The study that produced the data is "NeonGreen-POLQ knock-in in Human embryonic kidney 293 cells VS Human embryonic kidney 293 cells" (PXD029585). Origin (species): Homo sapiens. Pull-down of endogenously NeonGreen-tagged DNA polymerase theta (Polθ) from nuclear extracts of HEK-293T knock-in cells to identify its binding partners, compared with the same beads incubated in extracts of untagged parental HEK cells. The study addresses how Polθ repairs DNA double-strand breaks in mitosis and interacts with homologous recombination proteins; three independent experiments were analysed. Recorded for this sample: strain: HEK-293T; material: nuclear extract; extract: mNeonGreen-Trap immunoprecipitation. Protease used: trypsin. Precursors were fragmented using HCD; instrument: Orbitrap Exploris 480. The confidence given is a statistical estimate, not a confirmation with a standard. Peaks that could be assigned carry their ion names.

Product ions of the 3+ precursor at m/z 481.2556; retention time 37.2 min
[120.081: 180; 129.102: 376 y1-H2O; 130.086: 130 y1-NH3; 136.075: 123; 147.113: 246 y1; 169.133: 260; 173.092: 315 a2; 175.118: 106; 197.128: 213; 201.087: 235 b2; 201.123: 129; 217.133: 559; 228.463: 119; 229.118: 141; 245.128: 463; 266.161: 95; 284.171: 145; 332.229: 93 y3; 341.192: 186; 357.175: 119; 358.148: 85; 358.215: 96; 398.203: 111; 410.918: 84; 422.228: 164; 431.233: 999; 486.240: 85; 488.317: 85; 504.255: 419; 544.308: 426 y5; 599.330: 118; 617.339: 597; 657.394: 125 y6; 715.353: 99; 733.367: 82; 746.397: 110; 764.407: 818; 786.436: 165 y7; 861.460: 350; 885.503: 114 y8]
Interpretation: AEVEQVELPDGKK
Certainty: 99%
Modified residues: none; Elemental formula: C62H104N16O23; Error: -0.7 ppm; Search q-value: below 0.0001; Species: Homo sapiens; Observed mass: 1440.745 Da; Residues the ladder does not order: A1-E2, V3-Q5, P9-D10, G11-K12
Probably mixed in: VPFIYGHK (2+, m/z 480.77): b2 197.128, y2 284.171, y3 341.192, y4 504.255, y5 617.339, y6 764.407, y7 861.460